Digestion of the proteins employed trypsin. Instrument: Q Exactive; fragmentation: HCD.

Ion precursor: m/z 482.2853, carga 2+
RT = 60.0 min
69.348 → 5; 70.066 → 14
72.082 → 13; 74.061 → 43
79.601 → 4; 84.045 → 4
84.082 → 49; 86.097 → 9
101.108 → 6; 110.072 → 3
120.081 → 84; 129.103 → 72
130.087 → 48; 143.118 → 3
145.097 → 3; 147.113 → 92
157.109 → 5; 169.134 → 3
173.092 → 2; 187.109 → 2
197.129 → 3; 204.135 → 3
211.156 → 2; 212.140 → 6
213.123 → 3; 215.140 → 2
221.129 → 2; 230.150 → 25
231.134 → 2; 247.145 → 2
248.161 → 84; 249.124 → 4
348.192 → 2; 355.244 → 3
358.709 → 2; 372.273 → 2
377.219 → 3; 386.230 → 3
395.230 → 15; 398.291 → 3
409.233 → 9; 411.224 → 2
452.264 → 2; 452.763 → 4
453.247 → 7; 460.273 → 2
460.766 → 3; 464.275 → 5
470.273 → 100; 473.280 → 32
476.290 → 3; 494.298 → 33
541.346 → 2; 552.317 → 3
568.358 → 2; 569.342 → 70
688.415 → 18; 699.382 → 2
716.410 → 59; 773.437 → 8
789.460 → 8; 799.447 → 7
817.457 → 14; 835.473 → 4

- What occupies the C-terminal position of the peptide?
  Lysine (K)

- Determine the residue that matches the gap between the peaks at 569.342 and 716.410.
  Gap 147.068: phenylalanine (F), residue mass 147.068.

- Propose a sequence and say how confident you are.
  RVVDVFTK (prob. 99%)

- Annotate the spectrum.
  y1 147.11
y2 248.16
y3 395.23
y4 494.30
b3 355.24
b4 470.27
b5 569.34
b6 716.41
b6++ 358.71
b7 817.46
b7++ 409.23
y1-H2O 129.10
y1-NH3 130.09
y2-H2O 230.15
y2-NH3 231.13
y3-H2O 377.22
y4-H2O 476.29
b4-H2O 452.26
b4-NH3 453.25
b5-NH3 552.32
b6-NH3 699.38
b7-H2O 799.45
a5 541.35
a6 688.42
a7 789.46
p-H2O++ 473.28
int(FT-CO) 221.13
int(VF) 247.15
int(FT) 249.12
int(VFT) 348.19
imm. V 72.08
imm. T 74.06
imm. K-NH3 84.08
imm. K 101.11
imm. F 120.08

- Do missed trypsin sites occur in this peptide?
  1 altogether: after R1.

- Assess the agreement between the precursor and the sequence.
  The calculated value is m/z 482.2847, and the resulting error is +1.2 ppm.

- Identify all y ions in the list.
  y1, y2, y3 and y4.